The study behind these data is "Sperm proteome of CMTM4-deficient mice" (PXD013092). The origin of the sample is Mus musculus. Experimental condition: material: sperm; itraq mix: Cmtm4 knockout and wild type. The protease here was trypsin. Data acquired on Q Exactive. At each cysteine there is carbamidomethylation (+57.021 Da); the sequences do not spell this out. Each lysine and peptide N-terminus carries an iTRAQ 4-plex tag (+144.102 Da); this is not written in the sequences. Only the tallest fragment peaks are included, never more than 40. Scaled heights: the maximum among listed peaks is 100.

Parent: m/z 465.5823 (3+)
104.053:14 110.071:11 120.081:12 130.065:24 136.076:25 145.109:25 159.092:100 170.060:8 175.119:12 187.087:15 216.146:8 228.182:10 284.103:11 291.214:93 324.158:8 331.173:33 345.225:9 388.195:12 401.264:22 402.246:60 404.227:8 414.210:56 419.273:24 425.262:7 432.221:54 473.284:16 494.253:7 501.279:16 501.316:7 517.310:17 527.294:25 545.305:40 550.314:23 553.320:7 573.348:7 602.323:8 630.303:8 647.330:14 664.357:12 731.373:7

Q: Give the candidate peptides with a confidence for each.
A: ADTLWNMQK 99%

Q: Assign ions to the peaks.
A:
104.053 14 imm. M
110.071 11 unknown
120.081 12 unknown
130.065 24 unknown
136.076 25 unknown
145.109 25 cleaved tag
159.092 100 imm. W
170.060 8 unknown
175.119 12 unknown
187.087 15 unknown
216.146 8 b1
228.182 10 unknown
284.103 11 unknown
291.214 93 y1
324.158 8 unknown
331.173 33 b2
345.225 9 unknown
388.195 12 unknown
401.264 22 y2-18
402.246 60 y2-17
404.227 8 a3
414.210 56 b3-18
419.273 24 y2
425.262 7 unknown
432.221 54 b3
473.284 16 unknown
494.253 7 unknown
501.279 16 unknown
501.316 7 unknown
517.310 17 a4
527.294 25 b4-18
545.305 40 b4
550.314 23 y3
553.320 7 unknown
573.348 7 unknown
602.323 8 unknown
630.303 8 unknown
647.330 14 y4-17
664.357 12 y4
731.373 7 unknown